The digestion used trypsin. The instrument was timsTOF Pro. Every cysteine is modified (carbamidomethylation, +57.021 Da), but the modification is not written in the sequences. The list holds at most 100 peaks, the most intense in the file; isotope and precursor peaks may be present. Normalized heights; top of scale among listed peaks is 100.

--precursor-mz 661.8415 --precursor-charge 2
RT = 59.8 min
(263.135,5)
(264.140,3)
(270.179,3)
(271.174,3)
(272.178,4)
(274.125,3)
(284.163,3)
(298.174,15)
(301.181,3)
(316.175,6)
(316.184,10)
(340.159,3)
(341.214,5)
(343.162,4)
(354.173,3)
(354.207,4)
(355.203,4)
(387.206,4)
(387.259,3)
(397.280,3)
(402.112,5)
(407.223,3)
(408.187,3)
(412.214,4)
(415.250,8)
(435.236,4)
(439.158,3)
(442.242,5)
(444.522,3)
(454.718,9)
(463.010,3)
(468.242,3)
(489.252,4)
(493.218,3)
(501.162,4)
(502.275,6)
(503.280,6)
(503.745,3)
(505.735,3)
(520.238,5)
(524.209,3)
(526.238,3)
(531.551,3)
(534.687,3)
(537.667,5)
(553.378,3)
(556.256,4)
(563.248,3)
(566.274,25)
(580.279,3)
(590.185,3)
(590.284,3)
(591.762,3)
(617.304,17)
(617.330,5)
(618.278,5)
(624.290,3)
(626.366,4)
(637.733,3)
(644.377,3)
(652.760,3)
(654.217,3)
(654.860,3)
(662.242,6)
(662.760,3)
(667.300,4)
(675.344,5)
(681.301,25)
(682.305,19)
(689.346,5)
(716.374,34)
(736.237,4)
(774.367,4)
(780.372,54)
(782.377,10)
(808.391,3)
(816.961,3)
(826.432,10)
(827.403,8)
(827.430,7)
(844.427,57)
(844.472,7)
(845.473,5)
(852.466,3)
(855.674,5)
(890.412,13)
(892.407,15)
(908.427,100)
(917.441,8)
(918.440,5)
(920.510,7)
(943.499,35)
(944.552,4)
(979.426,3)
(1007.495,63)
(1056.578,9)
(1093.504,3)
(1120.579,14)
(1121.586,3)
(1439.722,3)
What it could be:
* TTIVQVDMM[Oxidation]IR (95%)
Chemical formula: C55H99N15O18S2
Calculated monoisotopic mass: 1321.6734 Da
Precursor error: -3.7 ppm
Explained intensity: 62%
Bond coverage: 7 of 10
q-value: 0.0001
Labelled peaks: 271.174: y_2-NH3+; 298.174: b_3-H2O+; 316.184: b_3+; 341.214: internal IVQ; 387.259: a_4+; 415.250: b_4+; 435.236: y_3+; 454.718: y_7++; 502.275: y_4-CH4SO+; 566.274: y_4+; 617.304: y_5-CH4SO+; 681.301: y_5+; 682.305: y_5+ isotope; 716.374: y_6-CH4SO+; 780.372: y_6+; 844.427: y_7-CH4SO+; 890.412: y_7-H2O+; 908.427: y_7+; 943.499: y_8-CH4SO+; 1007.495: y_8+; 1056.578: y_9-CH4SO+; 1120.579: y_9+; 1121.586: y_9+ isotope